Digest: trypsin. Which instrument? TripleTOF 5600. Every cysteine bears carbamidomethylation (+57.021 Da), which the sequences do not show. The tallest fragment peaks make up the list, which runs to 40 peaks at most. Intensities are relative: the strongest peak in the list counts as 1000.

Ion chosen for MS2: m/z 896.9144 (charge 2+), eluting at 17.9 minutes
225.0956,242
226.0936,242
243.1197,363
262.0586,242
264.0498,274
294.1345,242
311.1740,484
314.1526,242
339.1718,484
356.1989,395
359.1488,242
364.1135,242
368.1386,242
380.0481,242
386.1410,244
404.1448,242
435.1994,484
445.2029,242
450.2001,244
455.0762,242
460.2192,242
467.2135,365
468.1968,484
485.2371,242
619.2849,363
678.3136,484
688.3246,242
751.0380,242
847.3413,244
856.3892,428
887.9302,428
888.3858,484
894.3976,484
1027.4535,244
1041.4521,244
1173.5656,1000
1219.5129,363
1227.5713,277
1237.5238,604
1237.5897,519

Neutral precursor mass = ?
Result 1791.814 Da; calc: (m/z − 1.00728) × 2.

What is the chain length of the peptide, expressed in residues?
The peptide is 15 residues long.

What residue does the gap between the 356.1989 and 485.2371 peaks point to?
The gap equals 129.0382 and corresponds to glutamate (E), which has a residue mass of 129.0426.

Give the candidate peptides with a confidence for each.
QNLEAPVM[Oxidation]TDKDCQK [99%]

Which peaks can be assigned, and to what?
{"435.1994": "y3", "678.3136": "y5", "894.3976": "y7", "1041.4521": "y8", "619.2849": "y10^2+", "356.1989": "b3", "485.2371": "b4", "1173.5656": "y10-64", "225.0956": "b2-18", "339.1718": "b3-17", "888.3858": "precursor-17^2+"}